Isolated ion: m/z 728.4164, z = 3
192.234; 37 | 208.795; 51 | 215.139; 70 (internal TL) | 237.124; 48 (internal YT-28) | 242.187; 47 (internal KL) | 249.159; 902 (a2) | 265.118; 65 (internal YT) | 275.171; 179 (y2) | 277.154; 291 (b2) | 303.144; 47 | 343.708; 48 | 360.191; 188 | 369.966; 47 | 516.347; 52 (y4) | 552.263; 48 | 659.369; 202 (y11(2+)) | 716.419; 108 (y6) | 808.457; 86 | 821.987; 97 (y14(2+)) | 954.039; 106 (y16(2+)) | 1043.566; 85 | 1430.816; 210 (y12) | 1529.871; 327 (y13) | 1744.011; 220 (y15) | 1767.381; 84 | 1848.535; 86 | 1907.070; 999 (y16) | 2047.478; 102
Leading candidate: YLYTLVITDKEKAEKLKQ
Confidence: secure, 99%
Calculated mass: 2182.2249 Da
Mass error: +1.1 ppm
Backbone bonds with an ion: 9 of 17
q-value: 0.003
Source protein: Large ribosomal subunit protein eL38 (RPL38, P63173)
Position in protein: 41-58
Organism: Homo sapiens
Order taken from the database: Y1-L2, T8-K12, A13-E14, K15-L16, K17-Q18

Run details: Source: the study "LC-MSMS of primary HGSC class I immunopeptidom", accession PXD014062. The sample was obtained from Homo sapiens. Sample details: material: ovarian tumor tissue; clinical group: high-grade serous ovarian carcinoma; extract: MHC class I immunoprecipitated peptides (W6/32). There was no protease digestion in this experiment. Which instrument? Q Exactive HF.